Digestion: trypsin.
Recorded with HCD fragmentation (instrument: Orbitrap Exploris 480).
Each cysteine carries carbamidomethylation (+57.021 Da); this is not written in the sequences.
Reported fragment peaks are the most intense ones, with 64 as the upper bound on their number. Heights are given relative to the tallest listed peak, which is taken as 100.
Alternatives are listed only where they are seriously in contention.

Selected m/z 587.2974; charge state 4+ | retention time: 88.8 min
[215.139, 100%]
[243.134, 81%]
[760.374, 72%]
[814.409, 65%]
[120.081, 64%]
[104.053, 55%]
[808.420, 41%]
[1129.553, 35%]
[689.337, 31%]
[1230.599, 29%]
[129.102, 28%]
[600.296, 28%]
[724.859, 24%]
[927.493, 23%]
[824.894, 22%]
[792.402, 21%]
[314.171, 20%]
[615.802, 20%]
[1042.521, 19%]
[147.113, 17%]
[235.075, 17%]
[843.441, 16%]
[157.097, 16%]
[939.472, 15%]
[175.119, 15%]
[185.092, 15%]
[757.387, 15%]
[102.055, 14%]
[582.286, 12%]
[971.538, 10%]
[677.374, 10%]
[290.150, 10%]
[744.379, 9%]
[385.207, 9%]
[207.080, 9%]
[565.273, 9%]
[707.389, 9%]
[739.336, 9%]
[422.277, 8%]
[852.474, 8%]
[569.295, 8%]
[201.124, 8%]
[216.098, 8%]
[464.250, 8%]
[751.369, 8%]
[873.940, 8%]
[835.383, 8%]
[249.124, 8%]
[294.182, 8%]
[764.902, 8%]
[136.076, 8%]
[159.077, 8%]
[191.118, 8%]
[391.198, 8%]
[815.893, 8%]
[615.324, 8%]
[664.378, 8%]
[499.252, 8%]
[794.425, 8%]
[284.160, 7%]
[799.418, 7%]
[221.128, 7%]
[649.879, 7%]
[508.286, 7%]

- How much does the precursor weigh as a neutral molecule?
  2345.160 Da, which is the difference m/z − 1.00728 multiplied by 4.

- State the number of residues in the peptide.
  21 amino acid residues.

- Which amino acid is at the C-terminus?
  Lysine (K)

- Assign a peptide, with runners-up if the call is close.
  SPVTNTMSDDTLLKVEHLSMK
Probability correct: 99%

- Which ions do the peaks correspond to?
  102.06 imm(E)
104.05 imm(M)
129.10 y1-H2O
147.11 y1
157.10 a2
185.09 b2
284.16 b3
385.21 b4
499.25 b5
582.29 b6-H2O
600.30 b6
615.32 y5
649.88 y11++
707.39 y12++
744.38 y6
764.90 y13++
799.42 y14-H2O++
808.42 y14++
843.44 y7
873.94 y15++
971.54 y8
Looks chimeric with: LEAAFTSDLGGYDKFK (3+), giving b2 243.13, y2 294.18, b3 314.17, y3 422.28, y6 757.39, y7 814.41, b8 835.38, y8 927.49, y9 1042.52, y10 1129.55, y11 1230.60